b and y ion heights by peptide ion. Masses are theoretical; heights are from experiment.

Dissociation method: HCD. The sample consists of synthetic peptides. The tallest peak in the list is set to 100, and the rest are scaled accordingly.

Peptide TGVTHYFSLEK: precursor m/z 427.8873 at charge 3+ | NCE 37
147.113 88 y1
159.076 41 b2
258.145 100 b3
276.155 52 y2
359.193 1 b4
389.239 25 y3
462.235 46 y7^2
476.271 52 y4
496.251 7 b5
503.753 4 b9^2
512.759 18 y8^2
568.275 1 b10^2
590.803 5 y10^2
623.340 49 y5
659.315 5 b6
786.403 69 y6
806.383 2 b7
923.462 15 y7
1006.499 3 b9
1024.510 6 y8

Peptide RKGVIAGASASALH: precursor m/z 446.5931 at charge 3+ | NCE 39
156.077 100 y1
221.150 2 b4^2
269.161 26 y2
285.203 1 b2
340.198 7 y3
342.225 7 b3
427.230 16 y4
441.293 20 b4
498.267 6 y5
554.377 7 b5
585.299 9 y6
625.414 4 b6
656.336 2 y7
682.436 8 b7
713.358 4 y8
753.473 3 b8
784.395 2 y9

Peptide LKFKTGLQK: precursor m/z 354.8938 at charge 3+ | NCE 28
147.113 68 y1
242.186 11 b2
275.171 22 y2
337.713 15 y6^2
338.213 9 b6^2
388.255 12 y3
389.255 11 b3
411.248 46 y7^2
445.277 45 y4
475.295 79 y8^2
546.325 100 y5
674.420 42 y6
675.419 21 b6
821.488 40 y7

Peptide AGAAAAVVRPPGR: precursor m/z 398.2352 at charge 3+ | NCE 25
129.066 16 b2
175.119 2 y1
200.103 15 b3
271.140 5 b4
341.211 3 y6^2
342.177 2 b5
390.746 9 y7^2
426.264 34 y8^2
461.783 79 y9^2
497.301 97 y10^2
532.820 67 y11^2
561.331 100 y12^2

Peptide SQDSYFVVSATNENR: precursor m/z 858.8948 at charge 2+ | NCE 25
175.119 2 y1
216.098 18 b2
289.162 4 y2
331.125 16 b3
418.157 10 b4
418.204 2 y3
532.247 9 y4
581.220 11 b5
633.295 22 y5
704.332 23 y6
728.289 13 b6
791.364 100 y7
827.357 18 b7
890.433 98 y8
926.425 11 b8
989.501 61 y9
1013.457 4 b9
1136.569 65 y10
1299.633 18 y11
1386.665 9 y12
1501.692 18 y13

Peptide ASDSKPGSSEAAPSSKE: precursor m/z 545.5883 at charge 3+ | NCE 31
148.060 11 y1
159.076 24 b2
274.103 3 b3
274.140 50 y5^2
276.155 10 y2
309.658 5 y6^2
345.177 2 y7^2
361.135 4 b4
363.187 8 y3
450.219 11 y4
473.709 16 b10^2
489.230 4 b5
509.228 11 b11^2
525.241 1 y11^2
544.746 1 b12^2
547.272 100 y5
573.767 8 y12^2
586.283 3 b6
618.309 21 y6
637.815 4 y13^2
681.331 17 y14^2
689.346 18 y7
730.337 7 b8
738.844 34 y15^2
744.352 5 b16^2
782.360 22 y16^2
817.369 4 b9
818.389 5 y8
905.421 2 y9
946.411 11 b10
992.453 1 y10
1017.448 10 b11
1049.475 1 y11
1088.485 4 b12
1146.527 17 y12

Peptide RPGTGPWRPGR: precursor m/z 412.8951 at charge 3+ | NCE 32
165.100 3 y3^2
175.119 6 y1
235.130 1 b5^2
311.183 2 b3
329.193 22 y3
376.696 2 b7^2
384.717 1 y6^2
412.230 2 b4
413.228 100 y7^2
454.746 4 b8^2
469.252 18 b5
492.262 6 y9^2
531.783 3 b10^2
540.789 42 y10^2
566.305 1 b6
752.384 4 b7

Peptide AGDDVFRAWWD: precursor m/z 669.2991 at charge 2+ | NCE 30
129.066 12 b2
134.045 5 y1
244.093 15 b3
320.124 36 y2
359.120 21 b4
458.188 8 b5
509.741 6 b9^2
602.780 4 b10^2
733.342 16 y5
761.358 16 b7
832.395 22 b8
880.410 75 y6
979.478 16 y7
1018.474 100 b9
1094.505 16 y8
1209.532 8 y9
1266.554 5 y10

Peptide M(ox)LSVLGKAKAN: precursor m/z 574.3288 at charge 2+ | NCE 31
133.061 17 y1
204.098 17 y2
261.127 100 b2
332.193 13 y3
348.159 30 b3
351.219 3 y7^2
403.230 20 y4
444.269 27 y9^2
447.227 13 b4
472.784 7 b9^2
500.811 3 y10^2
508.302 33 b10^2
531.325 10 y5
560.311 10 b5
588.346 80 y6
701.430 63 y7
800.499 30 y8
816.465 7 b8
887.531 70 y9
944.560 7 b9
1000.615 7 y10

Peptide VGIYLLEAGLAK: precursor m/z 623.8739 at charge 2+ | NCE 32
147.113 5 y1
157.097 9 b2
218.150 12 y2
270.181 32 b3
331.234 4 y3
351.213 1 y7^2
388.255 16 y4
433.245 13 b4
459.293 26 y5
546.329 6 b5
588.335 40 y6
701.419 85 y7
814.503 75 y8
977.567 100 y9
1090.651 7 y10
1147.672 26 y11

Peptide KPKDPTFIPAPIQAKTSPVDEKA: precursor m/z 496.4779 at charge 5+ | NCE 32
218.150 36 y2
226.155 8 b2
235.142 3 b4^2
329.674 9 y6^2
334.192 5 b6^2
347.193 24 y3
407.727 23 b7^2
461.921 15 y13^3
462.219 42 y4
464.269 77 b8^2
469.277 5 b4
487.761 6 y9^2
512.795 31 b9^2
523.280 10 y10^2
548.313 100 b10^2
561.288 10 y5
587.309 21 y11^2
596.840 8 b11^2
643.851 15 y12^2
653.382 5 b12^2
658.341 19 y6
667.377 6 b6
692.378 22 y13^2
745.373 5 y7
814.446 35 b7
846.420 13 y8
927.530 38 b8
974.515 8 y9
1045.552 6 y10
1095.620 3 b10

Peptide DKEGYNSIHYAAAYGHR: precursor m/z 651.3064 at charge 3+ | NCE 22
522.741 33 b9^2
523.252 33 y9^2
790.374 67 y14^2
854.895 100 y15^2